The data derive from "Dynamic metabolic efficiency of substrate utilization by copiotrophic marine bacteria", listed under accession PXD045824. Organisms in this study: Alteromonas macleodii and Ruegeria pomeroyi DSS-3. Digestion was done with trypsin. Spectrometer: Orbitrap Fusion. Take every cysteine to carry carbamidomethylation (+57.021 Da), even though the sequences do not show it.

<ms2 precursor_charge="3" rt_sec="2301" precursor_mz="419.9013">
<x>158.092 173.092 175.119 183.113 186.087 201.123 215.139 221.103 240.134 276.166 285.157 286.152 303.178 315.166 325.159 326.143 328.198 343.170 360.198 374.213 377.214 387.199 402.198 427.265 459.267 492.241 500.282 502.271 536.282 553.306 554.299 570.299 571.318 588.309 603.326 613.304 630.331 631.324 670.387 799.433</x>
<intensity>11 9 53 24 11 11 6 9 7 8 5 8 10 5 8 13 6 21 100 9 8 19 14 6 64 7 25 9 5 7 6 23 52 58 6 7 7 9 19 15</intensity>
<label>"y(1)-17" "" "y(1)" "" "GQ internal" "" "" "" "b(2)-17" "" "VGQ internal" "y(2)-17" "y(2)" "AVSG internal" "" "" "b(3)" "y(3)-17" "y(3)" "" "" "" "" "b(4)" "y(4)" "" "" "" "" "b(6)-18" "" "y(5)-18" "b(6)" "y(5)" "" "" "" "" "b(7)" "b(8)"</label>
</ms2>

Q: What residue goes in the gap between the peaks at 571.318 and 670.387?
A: Observed 99.069, residue mass 99.068, matched to valine (V).

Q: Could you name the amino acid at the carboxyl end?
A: Arginine (R).

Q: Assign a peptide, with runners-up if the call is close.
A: KQAVSGVEVGQR, secure
Probably co-isolated: RTELMQQAQR (3+, m/z 420.89): y(3) 374.21, b(3) 387.20, b(4) 500.28, y(4) 502.27, y(5) 630.33, b(5) 631.32